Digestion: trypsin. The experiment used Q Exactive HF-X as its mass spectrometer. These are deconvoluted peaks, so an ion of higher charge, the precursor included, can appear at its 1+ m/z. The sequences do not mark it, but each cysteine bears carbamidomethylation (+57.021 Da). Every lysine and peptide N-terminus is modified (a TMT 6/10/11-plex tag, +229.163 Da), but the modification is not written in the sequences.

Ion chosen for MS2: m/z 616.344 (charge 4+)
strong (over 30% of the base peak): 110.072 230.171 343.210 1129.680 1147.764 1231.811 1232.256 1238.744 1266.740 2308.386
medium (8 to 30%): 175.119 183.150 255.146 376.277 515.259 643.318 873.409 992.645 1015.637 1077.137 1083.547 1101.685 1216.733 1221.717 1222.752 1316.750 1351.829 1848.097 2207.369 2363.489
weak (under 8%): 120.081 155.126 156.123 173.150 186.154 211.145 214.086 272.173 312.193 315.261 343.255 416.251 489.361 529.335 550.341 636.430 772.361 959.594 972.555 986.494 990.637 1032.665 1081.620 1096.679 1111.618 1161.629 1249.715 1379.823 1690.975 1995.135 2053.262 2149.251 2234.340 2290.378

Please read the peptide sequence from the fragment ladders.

The neutral mass of the precursor (m/z 616.344, 4+) is 2461.347 Da.

y series | from C-terminus | start H2O + H+ (19.018):
y1 175.119: +156.101 = R
y2 272.173: +97.054 = P
y3 343.210: +71.037 = A
y5 515.259: +172.049 = a gap that may be D + G (this step gives no order)
y6 643.318: +128.059 = Q
y7 772.361: +129.043 = E
y8 873.409: +101.048 = T
y9 986.494: +113.085 = L/I
y10 1083.547: +97.053 = P
Subtract the last y ion from the whole peptide (MH+): 1378.81 = an unread stretch

With a proton (1.007) as the starting point, the b ladder from the N-terminus reads:
b1 416.251: +415.244 = W with the terminal +229.16
b2 529.335: +113.084 = L/I
b4 1015.637: +486.302 = a gap that may be E + K(+229.16) (this step gives no order)
b5 1129.680: +114.043 = N
b6 1266.740: +137.060 = H
b7 1379.823: +113.083 = L/I

Together the steps give WL[gap 486.302]NHLPLTEQ[gap 172.049]APR, with each open stretch written as its mass. Each L may be isoleucine.

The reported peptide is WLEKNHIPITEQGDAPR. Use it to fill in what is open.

- EK[+229.1629]: calculated 486.300, observed 486.302
- GD: calculated 172.048, observed 172.049
Peptide mass: 2461.348 Da (calculated).

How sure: 99%
Marked peaks:
m/z 175.119: y1
m/z 272.173: y2
m/z 343.210: y3
m/z 515.259: y5
m/z 643.318: y6
m/z 772.361: y7
m/z 873.409: y8
m/z 986.494: y9
m/z 1083.547: y10
m/z 416.251: b1
m/z 529.335: b2
m/z 1015.637: b4
m/z 1129.680: b5
m/z 1266.740: b6
m/z 1379.823: b7
m/z 255.146: y2-NH3
m/z 1249.715: b6-NH3
m/z 1101.685: a5
m/z 1238.744: a6
m/z 1351.829: a7
m/z 312.193: PIT internal
m/z 110.072: immonium H
m/z 230.171: intact tag